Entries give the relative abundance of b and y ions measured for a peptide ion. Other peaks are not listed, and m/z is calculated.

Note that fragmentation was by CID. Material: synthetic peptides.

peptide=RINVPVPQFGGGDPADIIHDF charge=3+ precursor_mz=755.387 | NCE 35
384.235 2 b3
418.172 13 y3
452.772 2 b8++
464.232 21 y8++
483.304 13 b4
521.746 2 y9++
526.306 24 b9++
531.256 10 y4
550.256 3 y10++
554.817 13 b10++
578.767 5 y11++
583.327 6 b11++
607.278 11 y12++
611.838 11 b12++
644.340 6 y5
669.352 28 b13++
679.425 70 b6
680.812 41 y13++
717.878 5 b14++
793.368 100 y15++
810.910 10 b16++
830.404 2 y7
867.452 25 b17++
891.428 19 y17++
904.536 12 b8
923.994 41 b18++
927.457 30 y8
992.524 4 b19++
1042.484 5 y9
1050.037 3 b20++
1051.605 7 b9
1099.505 6 y10
1108.626 2 b10
1156.527 6 y11
1165.648 1 b11
1213.548 11 y12
1337.696 7 b13
1360.617 3 y13

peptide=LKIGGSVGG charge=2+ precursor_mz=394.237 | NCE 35
133.061 13 y2
232.129 4 y3
242.186 57 b2
319.161 4 y4
328.211 3 b7++
337.695 3 y8++
355.270 11 b3
356.721 13 b8++
376.183 16 y5
412.292 8 b4
433.204 13 y6
469.313 4 b5
546.288 100 y7
556.345 5 b6
655.414 36 b7
674.383 10 y8
712.435 2 b8

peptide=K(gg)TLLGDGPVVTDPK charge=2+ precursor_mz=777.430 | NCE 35
244.166 30 y2
344.193 8 b2
359.193 3 y3
400.219 1 b7++
457.277 17 b3
460.240 11 y4
559.309 9 y5
570.361 33 b4
627.382 8 b5
656.361 2 y13++
658.377 1 y6
704.378 1 b13++
742.409 34 b6
755.430 8 y7
799.431 3 b7
812.451 44 y8
927.478 13 y9
984.500 65 y10
995.552 7 b9
1094.620 14 b10
1097.584 30 y11
1195.668 6 b11
1210.668 23 y12
1310.695 100 b12
1311.715 46 y13
1407.748 2 b13

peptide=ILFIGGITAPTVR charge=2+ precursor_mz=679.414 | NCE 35
227.175 9 b2
274.187 1 y2
374.244 33 b3
375.235 5 y3
407.743 1 y8++
436.253 1 y9++
472.288 92 y4
487.328 21 b4
543.325 68 y5
544.349 30 b5
566.330 42 y11++
601.371 25 b6
622.872 15 y12++
644.373 95 y6
714.455 54 b7
757.457 19 y7
814.478 46 y8
815.503 39 b8
871.500 100 y9
886.540 50 b9
983.592 4 b10
984.584 32 y10
1084.640 1 b11
1131.652 21 y11
1183.708 6 b12

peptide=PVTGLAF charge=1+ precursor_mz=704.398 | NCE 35
237.123 2 y2
298.176 8 b3
350.207 2 y3
355.198 25 b4
468.282 55 b5
508.277 10 y5
539.319 100 b6
607.345 5 y6

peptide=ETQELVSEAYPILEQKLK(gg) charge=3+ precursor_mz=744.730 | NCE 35
231.098 1 b2
261.156 7 y1
359.156 7 b3
374.240 4 y2
380.222 3 y5++
436.764 4 y6++
488.199 3 b4
493.306 1 y7++
502.335 8 y3
541.832 18 y8++
601.283 11 b5
623.364 18 y9++
630.393 13 y4
658.882 14 y10++
700.351 19 b6
723.404 25 y11++
759.436 8 y5
766.920 100 y12++
787.383 4 b7
816.454 85 y13++
872.520 31 y6
872.996 41 y14++
916.426 6 b8
929.975 4 b16++
937.517 21 y15++
985.604 4 y7
986.517 6 b17++
987.463 9 b9
1001.546 18 y16++
1052.070 4 y17++
1082.657 11 y8
1150.526 3 b10
1245.720 10 y9

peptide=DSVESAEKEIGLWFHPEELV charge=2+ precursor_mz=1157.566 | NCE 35
431.177 2 b4
518.209 2 b5
586.308 47 y5
589.246 3 b6
613.814 3 y10++
670.356 4 y11++
718.289 11 b7
722.851 2 b13++
723.367 27 y6
798.925 1 y13++
846.384 6 b8
863.446 2 y14++
864.915 12 b15++
870.436 29 y7
898.965 5 y15++
913.441 2 b16++
942.481 23 y16++
975.427 30 b9
977.963 20 b17++
1007.002 12 y17++
1042.484 55 b18++
1056.515 96 y8
1088.511 51 b10
1099.026 61 b19++
1100.052 52 y19++
1145.532 5 b11
1169.599 9 y9
1226.620 80 y10
1258.616 36 b12
1339.704 33 y11
1444.695 18 b13
1468.747 27 y12
1591.764 28 b14
1596.842 22 y13
1725.885 9 y14
1728.823 100 b15
1796.922 4 y15
1883.954 4 y16

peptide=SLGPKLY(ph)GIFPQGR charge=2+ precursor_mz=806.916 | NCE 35
232.140 2 y2
360.199 2 y3
448.717 2 b8++
457.252 76 y4
483.293 4 b5
578.794 13 b10++
596.377 9 b6
604.320 44 y5
629.821 22 y10++
678.347 64 y11++
706.858 100 y12++
717.404 6 y6
719.860 2 b13++
763.400 11 y13++
774.426 36 y7
839.406 6 b7
896.428 2 b8
1009.512 12 b9
1017.455 44 y8
1130.539 38 y9
1156.580 33 b10
1258.634 3 y10
1355.687 2 y11
1381.692 3 b12
1412.709 2 y12